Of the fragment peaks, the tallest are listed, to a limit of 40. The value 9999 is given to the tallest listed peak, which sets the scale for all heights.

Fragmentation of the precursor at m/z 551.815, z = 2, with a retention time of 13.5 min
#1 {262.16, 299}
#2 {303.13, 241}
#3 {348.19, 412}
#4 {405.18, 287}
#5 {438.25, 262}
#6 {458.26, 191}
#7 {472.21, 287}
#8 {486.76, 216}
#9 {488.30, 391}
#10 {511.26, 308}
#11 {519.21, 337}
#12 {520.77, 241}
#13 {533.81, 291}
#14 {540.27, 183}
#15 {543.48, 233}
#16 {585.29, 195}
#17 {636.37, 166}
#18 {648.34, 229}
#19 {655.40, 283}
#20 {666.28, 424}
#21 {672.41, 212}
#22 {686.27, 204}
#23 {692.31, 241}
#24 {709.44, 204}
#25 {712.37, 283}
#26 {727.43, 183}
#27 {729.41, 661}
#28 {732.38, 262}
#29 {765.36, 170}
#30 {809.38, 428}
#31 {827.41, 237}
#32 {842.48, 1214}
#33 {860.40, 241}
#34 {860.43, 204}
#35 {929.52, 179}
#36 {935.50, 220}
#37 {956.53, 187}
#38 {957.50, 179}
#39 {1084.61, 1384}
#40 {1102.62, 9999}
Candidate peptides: {"ERIGVVTSNK": "very likely, 90%"}
Modifications: none | Chemical formula: C46H83N15O16 | Calculated monoisotopic mass: 1101.6142 Da | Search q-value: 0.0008 | Protein: Small ribosomal subunit protein uS17 (rpsQ, A0A1M5L8M4) | Position in protein: 10-19 | Observed mass: 1101.615 Da
Fragment ions:
348.19,y3+
842.48,b8+
956.53,b9+
438.25,b4-H2O+
636.37,b6-H2O+
1102.62,precursor+

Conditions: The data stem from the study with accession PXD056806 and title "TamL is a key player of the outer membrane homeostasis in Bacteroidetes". The sample was prepared from Flavobacterium johnsoniae. Sample conditions: medium: CYE medium. The peptides come from proteins digested with trypsin. These spectra were measured on timsTOF Pro.